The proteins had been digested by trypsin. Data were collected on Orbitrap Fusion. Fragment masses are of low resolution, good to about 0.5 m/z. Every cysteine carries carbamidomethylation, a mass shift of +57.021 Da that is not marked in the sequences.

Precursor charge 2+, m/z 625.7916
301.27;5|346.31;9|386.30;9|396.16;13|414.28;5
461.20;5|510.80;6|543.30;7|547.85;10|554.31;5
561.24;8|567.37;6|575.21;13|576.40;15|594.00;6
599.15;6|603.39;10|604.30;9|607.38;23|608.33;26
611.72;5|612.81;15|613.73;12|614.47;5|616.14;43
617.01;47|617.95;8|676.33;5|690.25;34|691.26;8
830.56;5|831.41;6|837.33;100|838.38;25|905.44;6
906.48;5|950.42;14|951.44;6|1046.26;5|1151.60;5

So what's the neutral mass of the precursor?
It is 1249.569 Da, since (m/z − 1.00728) × 2 gives that value.

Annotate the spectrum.
346.31 y3, 461.20 y4, 575.21 y5, 690.25 y6, 837.33 y7, 950.42 y8, 547.85 y10(2+), 1151.60 y11, 576.40 y11(2+), 301.27 b4, 414.28 b5, 561.24 b6, 676.33 b7, 905.44 b9, 567.37 y11-18(2+), 396.16 b5-18, 543.30 b6-18, 386.30 a5, 617.01 prec-18(2+), 691.26 y6 M+1, 838.38 y7 M+1, 951.44 y8 M+1

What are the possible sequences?
VGGSIFDNDGNR, 99%

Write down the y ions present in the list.
y3, y4, y5, y6, y7, y8, y10 and y11.